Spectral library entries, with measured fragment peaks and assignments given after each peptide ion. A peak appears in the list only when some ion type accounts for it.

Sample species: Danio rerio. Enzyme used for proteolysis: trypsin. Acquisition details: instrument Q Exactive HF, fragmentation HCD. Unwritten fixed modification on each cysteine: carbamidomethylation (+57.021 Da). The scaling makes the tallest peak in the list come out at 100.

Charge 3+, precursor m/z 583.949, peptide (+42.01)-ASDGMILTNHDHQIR
[175.1189,30] (y1)
[260.0870,35] (int. SDG)
[373.1347,46] (b4)
[510.7522,45] (y8^2)
[553.3171,40] (y4)
[567.2932,100] (y9^2)
[615.3280,29] (y10-NH3^2)
[623.8315,62] (y10^2)
[624.3362,63] (y10^2 iso1)
[717.8627,88] (y12^2)
[775.3718,31] (y13^2)
[805.4108,41] (y6)
[818.9076,46] (y14^2)
Reliability: 99%

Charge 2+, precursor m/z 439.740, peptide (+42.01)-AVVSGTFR
[175.1189,19] (y1)
[213.1240,31] (b2)
[312.1908,14] (b3)
[480.2571,23] (y4)
[567.2898,100] (y5)
[648.3486,13] (y6-H2O)
[666.3546,44] (y6)
Reliability: 99%